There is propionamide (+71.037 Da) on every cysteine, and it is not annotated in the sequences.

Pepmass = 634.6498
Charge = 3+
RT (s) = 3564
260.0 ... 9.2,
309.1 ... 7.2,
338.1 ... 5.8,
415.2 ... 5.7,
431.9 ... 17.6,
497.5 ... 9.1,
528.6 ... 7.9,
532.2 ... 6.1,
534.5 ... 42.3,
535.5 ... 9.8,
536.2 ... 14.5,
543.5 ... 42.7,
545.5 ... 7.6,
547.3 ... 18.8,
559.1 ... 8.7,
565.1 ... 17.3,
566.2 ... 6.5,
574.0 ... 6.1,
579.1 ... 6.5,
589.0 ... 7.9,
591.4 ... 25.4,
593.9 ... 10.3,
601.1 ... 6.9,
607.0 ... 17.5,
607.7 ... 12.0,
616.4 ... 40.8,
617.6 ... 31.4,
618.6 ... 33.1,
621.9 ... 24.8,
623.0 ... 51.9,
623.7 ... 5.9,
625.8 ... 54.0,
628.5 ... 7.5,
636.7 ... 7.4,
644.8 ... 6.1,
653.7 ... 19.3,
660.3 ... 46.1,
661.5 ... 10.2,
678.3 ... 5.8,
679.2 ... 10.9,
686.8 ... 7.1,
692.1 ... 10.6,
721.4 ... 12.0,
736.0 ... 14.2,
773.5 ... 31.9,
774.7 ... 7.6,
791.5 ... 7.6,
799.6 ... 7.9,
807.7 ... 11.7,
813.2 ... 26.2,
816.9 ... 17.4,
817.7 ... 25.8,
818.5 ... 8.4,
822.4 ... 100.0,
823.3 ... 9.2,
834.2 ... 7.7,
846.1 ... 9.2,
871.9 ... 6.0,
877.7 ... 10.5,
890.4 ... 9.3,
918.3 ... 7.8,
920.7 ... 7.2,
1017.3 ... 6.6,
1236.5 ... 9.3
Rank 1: MQSNKIDPNTLDLQER
Posterior probability: 0.99
Next best: n/a
Molecular formula: C78H132N24O29S
Theoretical neutral mass: 1900.9313 Da
Matched intensity: 35%
Cleavages seen: 9 of 15
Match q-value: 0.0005
Source protein: Small ribosomal subunit protein uS5 (rpsE, A0A4P9CAI4)
Position in protein: 1-16
Species: Eubacterium maltosivorans
Order not fixed by the main ion series: S3-N4, K5-I6, P8-T10, Q14-R16
Fragment matches:
  260.0 b2
  415.2 y3-NH3
  543.5 y9²⁺
  545.5 y4
  565.1 b10²⁺
  591.4 y15³⁺
  601.1 y10²⁺
  621.9 b11²⁺
  660.3 y5
  661.5 y5 M+1
  679.2 b12²⁺
  721.4 y12²⁺
  736.0 b13²⁺
  773.5 y6
  774.7 y6 M+1
  822.4 y14²⁺

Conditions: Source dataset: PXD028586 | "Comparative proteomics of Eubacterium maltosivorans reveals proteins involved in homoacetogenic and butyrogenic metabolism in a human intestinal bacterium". The origin of the sample is Eubacterium maltosivorans. Experimental condition: material: cells; time: late exponential phase. Cleavage enzyme: trypsin. Instrument = LTQ Orbitrap; fragmentation = CID. Fragments were measured at unit resolution, so match them within 0.5 m/z.